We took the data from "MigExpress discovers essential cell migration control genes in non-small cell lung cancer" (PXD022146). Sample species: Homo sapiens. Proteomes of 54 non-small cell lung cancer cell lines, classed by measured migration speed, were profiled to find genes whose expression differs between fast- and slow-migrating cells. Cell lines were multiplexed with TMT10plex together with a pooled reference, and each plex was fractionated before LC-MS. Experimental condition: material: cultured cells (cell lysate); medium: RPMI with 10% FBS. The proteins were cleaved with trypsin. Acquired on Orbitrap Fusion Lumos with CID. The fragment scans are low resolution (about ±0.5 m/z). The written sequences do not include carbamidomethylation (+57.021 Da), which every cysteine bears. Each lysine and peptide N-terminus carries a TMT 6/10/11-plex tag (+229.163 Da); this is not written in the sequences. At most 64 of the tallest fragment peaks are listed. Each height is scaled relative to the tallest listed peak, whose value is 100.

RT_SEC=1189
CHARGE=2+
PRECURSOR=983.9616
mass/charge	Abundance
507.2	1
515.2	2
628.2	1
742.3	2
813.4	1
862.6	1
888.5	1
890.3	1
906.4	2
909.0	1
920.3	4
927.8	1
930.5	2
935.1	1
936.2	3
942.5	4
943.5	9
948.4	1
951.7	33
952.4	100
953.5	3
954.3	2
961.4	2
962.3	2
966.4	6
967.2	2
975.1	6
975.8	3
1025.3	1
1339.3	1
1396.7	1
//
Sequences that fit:
1. GVEINAEAGNM[Oxidation]EATCR, probable, 90%
Calculated monoisotopic mass: 1965.9087 Da
Precursor error: -0.0 ppm
Explained intensity: 11%
Bond coverage: 5 of 15
Source protein: Delta-sarcoglycan (SGCD, Q92629)
Residues: 206-221
Neutral mass: 1965.909 Da
Residues whose order the peaks leave open: G1-E3, A8-R16
Labelled peaks:
ion	m/z
parent-H2O^2	975.1
b7	942.5
parent-NH3^2	975.8
y8-H2O	936.2
b3	515.2
b5	742.3
b4	628.2
b6	813.4